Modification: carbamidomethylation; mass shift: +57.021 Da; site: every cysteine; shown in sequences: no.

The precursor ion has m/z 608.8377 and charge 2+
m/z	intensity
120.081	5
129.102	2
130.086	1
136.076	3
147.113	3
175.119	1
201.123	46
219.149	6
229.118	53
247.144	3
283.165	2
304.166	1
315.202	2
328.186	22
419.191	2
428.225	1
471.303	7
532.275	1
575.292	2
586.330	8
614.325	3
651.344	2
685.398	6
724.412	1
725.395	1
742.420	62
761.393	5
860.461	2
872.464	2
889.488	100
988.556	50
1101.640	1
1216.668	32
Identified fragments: 147.11: y1 +K | 315.20: y3 +PA | 471.30: y4 +R | 586.33: y5 +D | 685.40: y6 +V | 742.42: y7 +G | 889.49: y8 +F | 988.56: y9 +V | 1101.64: y10 +I | 229.12: b2 +DI | 328.19: b3 +V | 532.28: b5 +FG | 129.10: y1-H2O | 130.09: y1-NH3 | 724.41: y7-H2O | 725.40: y7-NH3 | 872.46: y8-NH3 | 201.12: a2 | 1216.67: prec | 219.15: VF-CO internal | 247.14: VF internal | 304.17: VFG internal | 419.19: FGVD internal | 428.23: GVDR internal | 120.08: Imm-F
Candidate: DIVFGVDRPAK, 0.99
Mods: none
Precursor error: -0.3 ppm
Observed mass: 1215.661 Da
Residues whose order the peaks leave open: P9-A10

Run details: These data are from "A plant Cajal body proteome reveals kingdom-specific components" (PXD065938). The sample was sourced from Nicotiana benthamiana. Sample details: material: leaf nuclear fractions and isolated Cajal bodies; extract: fluorescence-activated sorted nuclei and particles, crosslink reversed; method: label-free, Orbitrap Exploris 480, top20 HCD; pooled peak list. The protease used was trypsin. Note that fragments of known charge are reported as if singly charged.